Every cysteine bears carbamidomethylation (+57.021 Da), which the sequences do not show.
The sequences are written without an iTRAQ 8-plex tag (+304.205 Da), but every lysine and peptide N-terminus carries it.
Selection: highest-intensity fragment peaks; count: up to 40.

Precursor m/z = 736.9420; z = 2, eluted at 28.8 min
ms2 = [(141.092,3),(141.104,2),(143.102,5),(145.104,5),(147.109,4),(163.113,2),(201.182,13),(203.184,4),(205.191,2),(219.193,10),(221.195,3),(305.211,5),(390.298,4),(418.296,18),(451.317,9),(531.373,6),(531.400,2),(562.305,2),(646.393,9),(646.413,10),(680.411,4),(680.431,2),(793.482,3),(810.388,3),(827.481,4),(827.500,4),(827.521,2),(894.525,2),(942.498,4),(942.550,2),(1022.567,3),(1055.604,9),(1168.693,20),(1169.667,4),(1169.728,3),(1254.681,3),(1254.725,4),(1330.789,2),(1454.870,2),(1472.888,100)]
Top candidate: LLDFTQK, 99%
Mods: only the fixed ones
Calculated monoisotopic mass: 1471.8860 Da
Mass error: -11.2 ppm
Share of listed intensity explained: 59%
Cleavages seen: 6 of 6
From protein: Isocitrate dehydrogenase [NADP] (Ahy_A07g032256, A0A444YCA5)
Position in protein: 353-359
Organism: Arachis hypogaea
Measured neutral mass: 1471.869 Da
Order not shown by the fragments: none
What each peak is:
mz,ion
451.317,y1
680.431,y3
827.500,y4
1055.604,y6
418.296,b1
531.373,b2
646.413,b3
793.482,b4
894.525,b5
1022.567,b6
390.298,a1
1472.888,prec
305.211,cleaved tag

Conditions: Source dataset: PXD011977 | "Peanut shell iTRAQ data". organism=Arachis hypogaea. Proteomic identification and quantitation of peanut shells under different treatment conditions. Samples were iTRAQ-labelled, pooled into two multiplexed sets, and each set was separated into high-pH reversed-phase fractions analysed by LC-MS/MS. The proteins had been digested by trypsin. Instrument: TripleTOF 5600.